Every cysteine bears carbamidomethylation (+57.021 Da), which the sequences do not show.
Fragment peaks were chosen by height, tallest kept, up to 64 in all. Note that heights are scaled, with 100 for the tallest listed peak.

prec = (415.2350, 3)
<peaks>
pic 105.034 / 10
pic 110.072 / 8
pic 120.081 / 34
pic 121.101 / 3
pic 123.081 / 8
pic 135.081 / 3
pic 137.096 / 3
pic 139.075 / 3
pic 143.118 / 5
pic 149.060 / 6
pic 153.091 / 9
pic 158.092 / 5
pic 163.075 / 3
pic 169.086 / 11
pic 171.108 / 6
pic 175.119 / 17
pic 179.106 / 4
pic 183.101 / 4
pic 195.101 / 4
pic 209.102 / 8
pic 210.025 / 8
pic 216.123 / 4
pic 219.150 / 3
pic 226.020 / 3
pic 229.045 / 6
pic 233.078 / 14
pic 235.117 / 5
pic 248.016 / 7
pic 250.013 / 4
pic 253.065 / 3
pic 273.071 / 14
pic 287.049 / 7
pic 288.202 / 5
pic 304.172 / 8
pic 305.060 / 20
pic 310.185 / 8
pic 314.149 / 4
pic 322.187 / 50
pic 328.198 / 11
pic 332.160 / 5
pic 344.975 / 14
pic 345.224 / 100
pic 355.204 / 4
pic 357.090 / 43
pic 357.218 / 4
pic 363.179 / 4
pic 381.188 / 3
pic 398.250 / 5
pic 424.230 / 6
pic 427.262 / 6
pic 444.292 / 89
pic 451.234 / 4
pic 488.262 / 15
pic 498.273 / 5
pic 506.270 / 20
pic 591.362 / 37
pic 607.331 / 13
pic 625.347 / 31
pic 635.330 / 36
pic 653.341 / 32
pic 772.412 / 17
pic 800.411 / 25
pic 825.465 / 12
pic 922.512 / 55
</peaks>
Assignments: y1 (175.119), y2 (288.202), y3 (345.224), y4 (444.292), y5 (591.362), y7 (825.465), y8 (922.512), b3 (322.187), b5 (506.270), b6 (653.341), b7 (800.411), y1-NH3 (158.092), y3-NH3 (328.198), y4-NH3 (427.262), b5-H2O (488.262), b6-H2O (635.330), a6 (625.347), a7 (772.412), AH internal (209.102), HP internal (235.117), PSF-H2O internal (314.149), PSF internal (332.160), FFVG internal (451.234), immonium H (110.072), immonium F (120.081)
Candidate sequences:
- IAHPSFFVGLR	almost certain
PTMs: none
Elemental formula: C60H90N16O13
Theoretical neutral mass: 1242.6873 Da
Precursor mass error: -3.3 ppm
Intensity explained: 69%
Backbone bonds with an ion: 8 of 10
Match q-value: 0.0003
Protein: Squalene monooxygenase (CHLRE_17g734644v5, A0A2K3CR99)
Measured neutral mass: 1242.683 Da
Stretches of unproven order: I1-H3

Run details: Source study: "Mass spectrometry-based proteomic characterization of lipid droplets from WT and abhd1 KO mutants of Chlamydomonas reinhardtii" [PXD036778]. The sample was sourced from Chlamydomonas reinhardtii. Lipid droplets were isolated from nitrogen-starved Chlamydomonas reinhardtii wild type and two abhd1 insertional knockout mutants. Label-free proteomics compares the LD protein composition between the mutants and wild type, with three replicates each. Lipid droplets isolated by sucrose gradient flotation from French-press lysed N-starved cells, detergent and salt washed, trypsin digested, nanoLC-MS/MS on Q Exactive HF, label-free. Enzyme: trypsin. The measurements were made on Q Exactive HF.